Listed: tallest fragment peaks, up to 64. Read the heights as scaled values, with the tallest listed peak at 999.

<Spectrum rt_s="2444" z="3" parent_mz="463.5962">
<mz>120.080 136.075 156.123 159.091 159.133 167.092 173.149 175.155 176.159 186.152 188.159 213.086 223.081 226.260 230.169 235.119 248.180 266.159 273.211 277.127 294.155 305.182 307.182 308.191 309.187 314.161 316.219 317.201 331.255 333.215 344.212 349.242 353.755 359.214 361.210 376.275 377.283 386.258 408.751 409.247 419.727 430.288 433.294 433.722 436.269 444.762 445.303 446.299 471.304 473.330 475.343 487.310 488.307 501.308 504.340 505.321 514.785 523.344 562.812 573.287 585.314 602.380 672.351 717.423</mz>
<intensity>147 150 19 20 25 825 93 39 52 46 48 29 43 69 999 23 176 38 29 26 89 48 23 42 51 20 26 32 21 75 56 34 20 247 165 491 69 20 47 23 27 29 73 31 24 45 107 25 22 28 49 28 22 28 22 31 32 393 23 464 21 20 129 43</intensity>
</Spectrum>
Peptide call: (tmt)-MPDVH(cam)FK(tmt) (probable, 90%)
Molecular formula: C58[13C]8H103N13[15N]2O15S; Calculated monoisotopic mass: 1387.7688 Da; Matched intensity: 53%; Cleavages seen: 5 of 6; Protein match: Neuroblast differentiation-associated protein AHNAK (AHNAK, Q09666); Species: Homo sapiens; Observed mass: 1387.767 Da
Peak annotations: immonium F (120.080), cleaved tag (230.169), a1 (333.215), y3²⁺ (359.214), b1 (361.210), y1 (376.275), y4²⁺ (408.751), b5²⁺ (433.722), y6²⁺ (514.785), y2 (523.344), b3 (573.287), b4 (672.351), y3 (717.423)

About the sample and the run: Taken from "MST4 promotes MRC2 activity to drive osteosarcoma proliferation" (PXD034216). Species sampled: Homo sapiens. Recorded for this sample: strain: SaOS-2; material: osteosarcoma cells; tmt mix: MST4 overexpression and empty vector control, three replicates each. The protease used was trypsin. Acquisition: HCD on Orbitrap Fusion.